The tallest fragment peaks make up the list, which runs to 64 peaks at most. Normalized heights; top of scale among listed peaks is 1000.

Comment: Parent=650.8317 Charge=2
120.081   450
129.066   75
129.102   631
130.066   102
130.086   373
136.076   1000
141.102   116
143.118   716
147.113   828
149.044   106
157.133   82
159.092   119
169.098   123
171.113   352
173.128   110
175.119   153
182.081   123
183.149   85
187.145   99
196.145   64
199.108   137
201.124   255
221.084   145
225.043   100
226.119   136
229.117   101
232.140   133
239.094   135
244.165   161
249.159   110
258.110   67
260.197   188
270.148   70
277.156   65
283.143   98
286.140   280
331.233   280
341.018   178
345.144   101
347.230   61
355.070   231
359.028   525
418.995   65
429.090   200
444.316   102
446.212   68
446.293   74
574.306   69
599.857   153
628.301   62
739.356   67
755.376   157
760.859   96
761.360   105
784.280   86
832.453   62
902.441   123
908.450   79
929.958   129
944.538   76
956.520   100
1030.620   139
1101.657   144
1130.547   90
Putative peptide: GIDLFKGPQYY
Reliability: 0.80
Precursor neutral mass: 1299.649 Da
Ions assigned:
y1: 182.081
y2: 345.144
y6: 755.376
y7: 902.441
y9: 1130.547
b2: 171.113
b3: 286.140
b9: 956.520
a2: 143.118
int. GPQ: 283.143
Imm-F: 120.081
Imm-Y: 136.076

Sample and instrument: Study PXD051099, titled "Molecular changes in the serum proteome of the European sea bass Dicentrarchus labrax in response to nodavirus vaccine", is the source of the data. Sample organism: Dicentrarchus labrax. The sample: material: blood serum. Protein digestion was performed with trypsin. These spectra were measured on Orbitrap Exploris 480.